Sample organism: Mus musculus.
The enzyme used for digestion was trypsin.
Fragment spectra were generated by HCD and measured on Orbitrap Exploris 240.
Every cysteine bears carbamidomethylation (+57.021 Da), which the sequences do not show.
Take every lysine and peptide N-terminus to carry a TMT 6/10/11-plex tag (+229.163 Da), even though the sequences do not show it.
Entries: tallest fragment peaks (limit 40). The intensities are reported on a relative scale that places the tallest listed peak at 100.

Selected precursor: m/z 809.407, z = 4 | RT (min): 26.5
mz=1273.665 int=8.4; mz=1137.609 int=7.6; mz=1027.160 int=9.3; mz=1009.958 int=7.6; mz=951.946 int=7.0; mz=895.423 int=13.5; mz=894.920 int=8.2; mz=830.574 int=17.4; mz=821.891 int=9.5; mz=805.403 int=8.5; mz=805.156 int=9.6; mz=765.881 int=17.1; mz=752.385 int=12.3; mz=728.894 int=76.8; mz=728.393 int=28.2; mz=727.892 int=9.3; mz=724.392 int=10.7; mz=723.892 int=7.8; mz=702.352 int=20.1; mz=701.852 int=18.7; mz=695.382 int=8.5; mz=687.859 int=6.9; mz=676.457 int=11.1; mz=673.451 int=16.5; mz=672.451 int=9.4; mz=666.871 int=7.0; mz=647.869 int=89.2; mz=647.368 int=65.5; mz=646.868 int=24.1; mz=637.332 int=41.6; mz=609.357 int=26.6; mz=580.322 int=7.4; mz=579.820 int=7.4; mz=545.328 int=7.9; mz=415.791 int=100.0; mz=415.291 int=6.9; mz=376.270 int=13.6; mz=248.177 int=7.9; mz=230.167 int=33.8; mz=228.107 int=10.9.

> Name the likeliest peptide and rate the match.
QKANEEDEQEEGGDGASGDPKK, probability 99%

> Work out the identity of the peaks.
{"376.270": "y1", "830.574": "y3", "415.791": "y3++", "545.328": "y6++", "609.357": "y8++", "666.871": "y9++", "695.382": "y10++", "723.892": "y11++", "579.820": "b6++", "1273.665": "b7", "637.332": "b7++", "701.852": "b8++", "765.881": "b9++", "894.920": "b11++", "951.946": "b13++", "821.891": "b10-NH3++", "805.156": "parent-NH3++++", "230.167": "cleaved tag", "580.322": "b6++ isotope", "702.352": "b8++ isotope", "724.392": "y11++ isotope", "805.403": "parent-NH3++++ isotope", "895.423": "b11++ isotope"}

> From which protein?
28 kDa heat- and acid-stable phosphoprotein (Pdap1, Q3UHX2), residues 32 to 53.

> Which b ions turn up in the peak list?
b6, b7, b8, b9, b11 and b13.

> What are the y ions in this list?
y1, y3, y6, y8, y9, y10 and y11.